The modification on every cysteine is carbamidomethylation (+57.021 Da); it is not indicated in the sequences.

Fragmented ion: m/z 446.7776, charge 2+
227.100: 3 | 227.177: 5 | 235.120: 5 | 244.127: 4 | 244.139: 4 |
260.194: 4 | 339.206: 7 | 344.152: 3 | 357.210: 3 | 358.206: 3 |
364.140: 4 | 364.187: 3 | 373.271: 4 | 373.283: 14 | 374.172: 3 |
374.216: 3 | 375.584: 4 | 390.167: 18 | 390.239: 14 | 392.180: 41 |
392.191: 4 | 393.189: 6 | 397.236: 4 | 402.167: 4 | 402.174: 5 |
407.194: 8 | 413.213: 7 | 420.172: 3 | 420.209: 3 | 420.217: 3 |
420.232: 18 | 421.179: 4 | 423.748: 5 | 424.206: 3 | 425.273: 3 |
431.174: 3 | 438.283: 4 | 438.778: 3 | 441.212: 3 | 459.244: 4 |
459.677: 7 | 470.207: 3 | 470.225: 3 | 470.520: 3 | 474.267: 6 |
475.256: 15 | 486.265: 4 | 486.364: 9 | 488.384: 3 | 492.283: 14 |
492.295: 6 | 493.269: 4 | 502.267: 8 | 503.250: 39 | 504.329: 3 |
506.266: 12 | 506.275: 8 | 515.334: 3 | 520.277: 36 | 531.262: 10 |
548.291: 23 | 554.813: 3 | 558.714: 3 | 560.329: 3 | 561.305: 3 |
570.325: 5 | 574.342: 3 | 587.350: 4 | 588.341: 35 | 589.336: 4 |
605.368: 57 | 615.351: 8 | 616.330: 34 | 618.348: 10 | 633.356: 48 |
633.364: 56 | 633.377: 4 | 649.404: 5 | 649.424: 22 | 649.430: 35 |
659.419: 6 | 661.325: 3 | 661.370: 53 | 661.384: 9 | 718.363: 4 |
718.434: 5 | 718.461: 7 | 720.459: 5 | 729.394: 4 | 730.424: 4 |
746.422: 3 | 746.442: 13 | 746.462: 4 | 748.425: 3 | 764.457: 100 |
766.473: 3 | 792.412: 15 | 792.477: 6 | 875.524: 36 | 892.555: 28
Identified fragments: y6 (764.46), a5 (605.37), b5 (633.36), int. DYL (392.18), b4-NH3 (503.25), b4 (520.28), y5 (649.43), b5-NH3 (616.33), precursor (892.56), b3-NH3 (390.17), a4 (492.28), y3 (373.28), int. YLI (390.24), b6 (746.44), y4 (486.36), b3 (407.19), b5-H2O (615.35), b4-H2O (502.27), y2 (260.19), b2 (244.13), y6-NH3^2 (374.22), b2-NH3 (227.10)
Assignment: KDYLIIK
Estimated probability: 98%
Modifications: none; Molecular formula: C43H73N9O11; Explained intensity: 49%; Backbone bonds with an ion: 6 of 6; Neutral mass: 891.541 Da

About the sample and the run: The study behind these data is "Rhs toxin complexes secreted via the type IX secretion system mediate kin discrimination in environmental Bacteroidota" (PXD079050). Organism of origin: Chryseobacterium nematophagum. Sample details: material: culture supernatant (secreted proteins); genotype: wild type; time: overnight culture; extract: TCA precipitation. The proteins were cleaved with trypsin. Recorded on timsTOF HT.